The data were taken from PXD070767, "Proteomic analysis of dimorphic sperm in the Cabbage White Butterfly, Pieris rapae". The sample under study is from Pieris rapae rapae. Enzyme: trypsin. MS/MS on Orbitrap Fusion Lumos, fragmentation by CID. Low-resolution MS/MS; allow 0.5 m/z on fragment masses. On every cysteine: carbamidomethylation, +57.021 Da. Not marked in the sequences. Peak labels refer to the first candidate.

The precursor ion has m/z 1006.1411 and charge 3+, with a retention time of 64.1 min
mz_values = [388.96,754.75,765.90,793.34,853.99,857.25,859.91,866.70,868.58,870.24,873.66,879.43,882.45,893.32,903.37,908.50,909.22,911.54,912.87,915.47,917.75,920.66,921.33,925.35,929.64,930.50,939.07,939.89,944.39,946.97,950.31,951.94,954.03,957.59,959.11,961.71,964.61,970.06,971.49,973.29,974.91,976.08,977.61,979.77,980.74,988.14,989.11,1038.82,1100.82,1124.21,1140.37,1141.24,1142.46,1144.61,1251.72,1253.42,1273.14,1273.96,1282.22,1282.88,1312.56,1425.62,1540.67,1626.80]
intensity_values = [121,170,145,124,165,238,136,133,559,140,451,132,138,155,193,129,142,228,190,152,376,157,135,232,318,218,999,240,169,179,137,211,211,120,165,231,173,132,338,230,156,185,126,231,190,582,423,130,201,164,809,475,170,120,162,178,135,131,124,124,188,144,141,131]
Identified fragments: 939.07 (b(17)^2+), 1140.37 (y(12)), 1141.24 (y(12) M+1), 929.64 (y(27)^3+), 857.25 (y(9)), 1312.56 (b(12)), 1253.42 (y(13)), 1124.21 (b(21)^2+), 1425.62 (b(13)), 909.22 (y(18)^2+), 882.45 (b(16)^2+), 1273.14 (b(25)-H2O^2+), 1626.80 (b(15)), 1282.22 (b(25)^2+)
Best hit: TETRDGAPEEIILNSHLPADSSGGDGSYK
Confidence: strong
Elemental formula: C126H198N36O50
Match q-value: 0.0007
Neutral mass: 3015.401 Da
Order not fixed by the main ion series: T1-E2, T3-I11, N14-S15, P18-D20, S22-D25, G26-K29